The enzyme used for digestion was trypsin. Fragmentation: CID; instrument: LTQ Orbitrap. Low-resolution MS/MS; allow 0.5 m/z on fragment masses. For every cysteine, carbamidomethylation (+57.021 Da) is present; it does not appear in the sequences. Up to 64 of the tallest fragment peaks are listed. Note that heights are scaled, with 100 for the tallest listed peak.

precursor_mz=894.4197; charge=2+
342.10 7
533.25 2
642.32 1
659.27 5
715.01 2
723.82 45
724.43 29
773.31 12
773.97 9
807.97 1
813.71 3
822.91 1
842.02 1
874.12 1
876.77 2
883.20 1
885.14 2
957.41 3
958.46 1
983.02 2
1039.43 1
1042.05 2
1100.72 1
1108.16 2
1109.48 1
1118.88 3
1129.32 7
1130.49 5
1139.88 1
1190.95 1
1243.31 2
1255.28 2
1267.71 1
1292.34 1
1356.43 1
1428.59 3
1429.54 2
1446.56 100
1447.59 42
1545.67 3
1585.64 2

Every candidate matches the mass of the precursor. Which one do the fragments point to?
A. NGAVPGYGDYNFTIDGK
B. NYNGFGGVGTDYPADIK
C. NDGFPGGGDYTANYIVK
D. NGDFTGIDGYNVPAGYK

A, peptide NGAVPGYGDYNFTIDGK. The matched b and y ions number 13 for A, 0 for B, 2 for C and 0 for D.

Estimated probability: 0.99
Fragment annotation: 533.25 y5, 957.41 y8 +YNF, 1129.32 y10 +GD, 1446.56 y13 +PGY, 723.82 y13++, 1545.67 y14 +V, 773.31 y14++, 342.10 b4, 659.27 b7 +PGY, 1428.59 y13-H2O, 715.01 y13-H2O++, 958.46 y8 13C, 1130.49 y10 13C, 1447.59 y13 13C